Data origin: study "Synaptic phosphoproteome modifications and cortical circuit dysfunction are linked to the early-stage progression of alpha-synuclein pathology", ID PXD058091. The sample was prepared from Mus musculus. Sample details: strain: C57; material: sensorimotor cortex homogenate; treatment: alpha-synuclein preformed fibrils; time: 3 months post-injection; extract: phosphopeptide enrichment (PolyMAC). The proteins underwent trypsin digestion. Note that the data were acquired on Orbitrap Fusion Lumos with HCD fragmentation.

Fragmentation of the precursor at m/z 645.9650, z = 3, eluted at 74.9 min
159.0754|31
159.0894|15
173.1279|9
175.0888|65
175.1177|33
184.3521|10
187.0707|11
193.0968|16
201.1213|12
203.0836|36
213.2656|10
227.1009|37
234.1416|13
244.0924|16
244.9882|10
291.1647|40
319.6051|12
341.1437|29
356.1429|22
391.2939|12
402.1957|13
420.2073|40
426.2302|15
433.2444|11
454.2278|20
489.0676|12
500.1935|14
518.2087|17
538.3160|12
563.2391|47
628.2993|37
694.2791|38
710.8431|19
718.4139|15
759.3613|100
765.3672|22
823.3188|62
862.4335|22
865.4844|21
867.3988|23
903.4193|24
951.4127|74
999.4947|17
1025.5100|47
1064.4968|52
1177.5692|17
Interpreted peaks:
ion	m/z
y1	175.1177
y4	563.2391
y5	694.2791
y6	823.3188
y7	951.4127
y8	1064.4968
y12^2	759.3613
y14^2	867.3988
b2	203.0836
a2	175.0888
internal PE	227.1009
internal EN	244.0924
internal PEN	341.1437
internal PENI	454.2278
Likeliest peptide: MATDPENIIKEMPMC[Carbamidomethyl]R, 99%
Mods: carbamidomethylation on C15
Chemical formula: C79H134N22O26S4
Share of listed intensity explained: 51%
Bonds covered: 8 of 15
From protein: Synaptophysin (Syp, Q62277)
Position in protein: 170-185
Stretches of unproven order: M1-A2, T3-D4, P5-I8, P13-C15